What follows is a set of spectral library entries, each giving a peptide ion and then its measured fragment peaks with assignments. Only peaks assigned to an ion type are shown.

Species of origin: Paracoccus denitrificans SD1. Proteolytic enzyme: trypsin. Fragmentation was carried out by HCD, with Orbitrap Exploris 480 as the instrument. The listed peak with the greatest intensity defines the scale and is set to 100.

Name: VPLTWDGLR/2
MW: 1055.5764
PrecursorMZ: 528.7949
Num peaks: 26
74.061 7 immonium T
86.097 81 immonium L/I
112.087 2 immonium R-NH3
158.092 5 y1-NH3
169.133 30 a2
175.119 19 y1
183.149 63 int(PL-CO)
187.144 17 int(LT-CO)
197.128 35 b2
211.144 40 int(PL)
215.139 7 int(LT)
294.181 3 int(PLT-H2O)
310.212 3 b3
312.191 14 int(PLT)
345.224 31 y3
411.259 3 b4
421.728 3 y7-H2O(2+)
460.251 14 y4
470.256 42 y8-H2O(2+)
479.261 76 y8(2+)
613.299 3 int(PLTWD)
646.332 37 y5
747.378 100 y6
842.453 4 y7-H2O
860.462 60 y7
957.515 26 y8
How sure: 0.99

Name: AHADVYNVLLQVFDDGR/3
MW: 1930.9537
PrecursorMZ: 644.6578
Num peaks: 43
136.076 18 immonium Y
158.092 2 y1-NH3
175.118 10 y1
199.180 7 int(LL-CO)
200.139 6 int(QV-CO)
209.103 11 b2
215.114 2 y2-NH3
227.175 5 int(LL)
228.134 2 int(QV)
232.140 48 y2
242.149 17 int(LQ)
263.102 2 int(FD)
278.112 6 int(YN)
280.140 5 b3
305.134 2 y5(2+)
329.154 6 b6(2+)
347.167 28 y3
386.174 16 b7(2+)
395.168 8 b4
409.693 11 y7-H2O(2+)
435.708 26 b8(2+)
462.194 18 y4
466.241 6 a5
492.248 6 b9(2+)
494.235 28 b5
592.240 2 y5-NH3
609.262 77 y5
657.299 22 b6
708.330 72 y6
743.346 4 a7
771.341 97 b7
818.377 12 y7-H2O
819.363 26 y7-NH3
836.388 65 y7
842.416 10 a8
853.387 5 b8-NH3
870.409 100 b8
949.474 68 y8
966.473 2 b9-NH3
983.492 41 b9
1062.557 21 y9
1096.582 10 b10
1224.633 5 b11
How sure: 0.99